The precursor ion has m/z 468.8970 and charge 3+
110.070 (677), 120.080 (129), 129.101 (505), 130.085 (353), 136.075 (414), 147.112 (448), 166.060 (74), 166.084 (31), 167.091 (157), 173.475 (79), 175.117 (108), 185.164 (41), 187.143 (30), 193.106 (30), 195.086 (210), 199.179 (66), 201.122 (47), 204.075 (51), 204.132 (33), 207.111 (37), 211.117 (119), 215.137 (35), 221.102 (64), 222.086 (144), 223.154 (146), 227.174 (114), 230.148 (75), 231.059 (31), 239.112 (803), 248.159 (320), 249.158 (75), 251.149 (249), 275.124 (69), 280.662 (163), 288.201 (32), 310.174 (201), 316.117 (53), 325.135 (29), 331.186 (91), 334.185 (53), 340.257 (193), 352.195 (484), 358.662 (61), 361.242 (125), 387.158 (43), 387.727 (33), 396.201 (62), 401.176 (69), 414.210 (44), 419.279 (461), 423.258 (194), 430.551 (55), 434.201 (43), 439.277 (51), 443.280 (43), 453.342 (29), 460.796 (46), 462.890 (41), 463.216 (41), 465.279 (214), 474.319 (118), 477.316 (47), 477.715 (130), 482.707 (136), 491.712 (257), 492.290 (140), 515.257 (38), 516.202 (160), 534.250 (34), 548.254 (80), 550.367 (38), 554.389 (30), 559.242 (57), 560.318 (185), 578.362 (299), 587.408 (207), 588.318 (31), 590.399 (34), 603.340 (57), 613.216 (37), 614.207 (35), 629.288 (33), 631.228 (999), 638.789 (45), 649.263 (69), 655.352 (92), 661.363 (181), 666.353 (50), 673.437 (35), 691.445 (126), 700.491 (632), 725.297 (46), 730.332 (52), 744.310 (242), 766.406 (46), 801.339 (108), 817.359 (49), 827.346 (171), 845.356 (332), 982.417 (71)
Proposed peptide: DDREDITHLYK
Estimated confidence: high, 99%
Modified residues: none; Chemical formula: C60H93N17O22; Mass error: +0.8 ppm; Explained intensity: 45%; Backbone bonds with an ion: 10 of 10; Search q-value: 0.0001; Observed mass: 1403.669 Da; Residues whose order the peaks leave open: none
Labelled peaks:
m/z 110.070: imm H
m/z 129.101: y(1)-H2O
m/z 130.085: y(1)-NH3
m/z 136.075: imm Y
m/z 147.112: y(1)
m/z 231.059: b(2)
m/z 280.662: y(4)++
m/z 310.174: y(2)
m/z 316.117: b(5)++
m/z 331.186: y(5)++
m/z 387.158: b(3)
m/z 387.727: y(6)++
m/z 401.176: int. DRE
m/z 414.210: int. HLY
m/z 423.258: y(3)
m/z 430.551: y(10)+++
m/z 462.890: parent-H2O+++
m/z 463.216: parent-NH3+++
m/z 482.707: b(8)-H2O++
m/z 491.712: b(8)++
m/z 515.257: int. THLY
m/z 516.202: b(4)
m/z 548.254: b(9)++
m/z 560.318: y(4)
m/z 613.216: b(5)-H2O
m/z 614.207: b(5)-NH3
m/z 631.228: b(5)
m/z 661.363: y(5)
m/z 744.310: b(6)
m/z 817.359: a(7)
m/z 827.346: b(7)-H2O
m/z 845.356: b(7)
m/z 982.417: b(8)
Probably mixed in: THLLLITK (2+), giving b(2) 239.112, y(2) 248.159, b(3) 352.195, y(3) 361.242, b(4) 465.279, b(5) 578.362, y(5) 587.408, b(6) 691.445, y(6) 700.491

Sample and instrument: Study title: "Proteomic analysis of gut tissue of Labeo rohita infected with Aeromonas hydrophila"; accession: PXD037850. The biological material was derived from Labeo rohita. Sample conditions: material: intestine tissue; treatment: vehicle (PBS injection); time: 48 hours post infection. The protein sample was treated with trypsin for digestion. Spectra were recorded on Orbitrap Fusion using HCD fragmentation.